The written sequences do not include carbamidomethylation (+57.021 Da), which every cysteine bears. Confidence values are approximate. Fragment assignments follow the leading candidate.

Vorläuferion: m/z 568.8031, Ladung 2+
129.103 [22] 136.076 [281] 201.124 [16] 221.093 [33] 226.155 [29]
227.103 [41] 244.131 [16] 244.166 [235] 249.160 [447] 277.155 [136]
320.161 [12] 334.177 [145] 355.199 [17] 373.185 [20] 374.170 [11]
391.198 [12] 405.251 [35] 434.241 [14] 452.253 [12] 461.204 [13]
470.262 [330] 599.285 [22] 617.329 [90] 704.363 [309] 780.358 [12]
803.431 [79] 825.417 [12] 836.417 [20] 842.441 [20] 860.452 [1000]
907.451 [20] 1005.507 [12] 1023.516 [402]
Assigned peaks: 129.103 y1-H2O; 136.076 Imm-Y; 221.093 internal YG; 226.155 y2-H2O; 227.103 internal PE; 244.131 internal GVS; 244.166 y2; 249.160 a2; 277.155 b2; 320.161 internal YGV; 334.177 b3; 355.199 y3-H2O; 374.170 internal FPE; 391.198 internal GVSF; 452.253 y4-H2O; 461.204 internal SFPE; 470.262 y4; 617.329 y5; 704.363 y6; 803.431 y7; 842.441 y8-H2O; 860.452 y8; 1005.507 y9-H2O; 1023.516 y9
Best candidate: IYGVSFPEPK, 99%
PTMs: none | Elemental formula: C55H81N11O15 | Calculated mass: 1135.5914 Da | Precursor error: +0.3 ppm | Explained intensity: 96% | From protein: threonine--tRNA ligase (LOC113502506, A0A7E5WGS5) | Protein positions: 303-312 | Measured neutral mass: 1135.592 Da

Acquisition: Species listed for the study: Spodoptera frugiperda and Trichoplusia ni. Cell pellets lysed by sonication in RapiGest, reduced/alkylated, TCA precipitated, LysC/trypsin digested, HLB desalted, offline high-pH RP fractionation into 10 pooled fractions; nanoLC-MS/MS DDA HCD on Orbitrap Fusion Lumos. The sample: strain: High Five; material: cells; extract: tryptic peptides, high pH reversed-phase prefractionated; method: MaxQuant Andromeda peak list, HCD FTMS. The peptides come from proteins digested with trypsin. Note that fragments of known charge are reported as if singly charged.